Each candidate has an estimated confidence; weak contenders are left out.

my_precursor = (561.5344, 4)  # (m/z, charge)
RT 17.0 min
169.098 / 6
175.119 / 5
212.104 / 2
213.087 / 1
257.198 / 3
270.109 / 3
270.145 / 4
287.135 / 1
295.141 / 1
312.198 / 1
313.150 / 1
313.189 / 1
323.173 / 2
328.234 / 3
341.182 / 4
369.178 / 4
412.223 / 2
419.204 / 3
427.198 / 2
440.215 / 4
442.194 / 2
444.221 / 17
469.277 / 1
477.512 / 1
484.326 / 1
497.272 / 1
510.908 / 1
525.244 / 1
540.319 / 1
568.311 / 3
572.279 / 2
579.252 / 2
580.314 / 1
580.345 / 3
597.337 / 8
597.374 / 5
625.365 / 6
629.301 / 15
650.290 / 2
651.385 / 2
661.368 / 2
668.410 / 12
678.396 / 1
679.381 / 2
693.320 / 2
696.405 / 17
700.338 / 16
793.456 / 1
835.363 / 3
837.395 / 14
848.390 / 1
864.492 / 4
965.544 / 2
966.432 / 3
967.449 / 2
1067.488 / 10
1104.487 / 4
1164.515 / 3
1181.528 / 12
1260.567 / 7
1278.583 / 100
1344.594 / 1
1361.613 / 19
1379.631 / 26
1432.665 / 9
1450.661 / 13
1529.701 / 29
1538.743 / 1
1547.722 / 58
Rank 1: KKPDGVAPATPNTEHAGQPGDR, probability 0.99
Molecular formula: C94H151N31O33; Backbone bonds with an ion: 16 of 21; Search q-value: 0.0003
Peak assignments: AP internal 169.098; y1 175.119; PN internal 212.104; PD internal 213.087; b2 257.198; PDG internal 270.109; PAT internal 270.145; TPN-H2O internal 295.141; TPN internal 313.150; b6²⁺ 313.189; KPD internal 341.182; PDGV internal 369.178; y8²⁺ 419.204; y4-NH3 427.198; PDGVA internal 440.215; PNTE internal 442.194; y4 444.221; b4 469.277; y10-H2O²⁺ 525.244; y5 572.279; PNTEH internal 579.252; b12-NH3²⁺ 580.314; a6 597.374; b6 625.365; y6 629.301; PNTEHA internal 650.290; a7 668.410; b7-H2O 678.396; b7-NH3 679.381; b7 696.405; y7 700.338; b8 793.456; y8 837.395; b9 864.492; b10 965.544; y9 966.432; y10 1067.488; y11-NH3 1164.515; y11 1181.528; y12-H2O 1260.567; y12 1278.583; y13-H2O 1361.613; y13 1379.631; y14-H2O 1432.665; y14 1450.661; y15-H2O 1529.701; y15 1547.722

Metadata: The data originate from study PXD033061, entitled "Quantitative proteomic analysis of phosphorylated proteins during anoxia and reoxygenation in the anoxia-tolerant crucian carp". Sample origin: Carassius carassius. Sample details: material: brain; extract: phosphopeptides (TiO2 enrichment). Digest: trypsin. Measured on Q Exactive.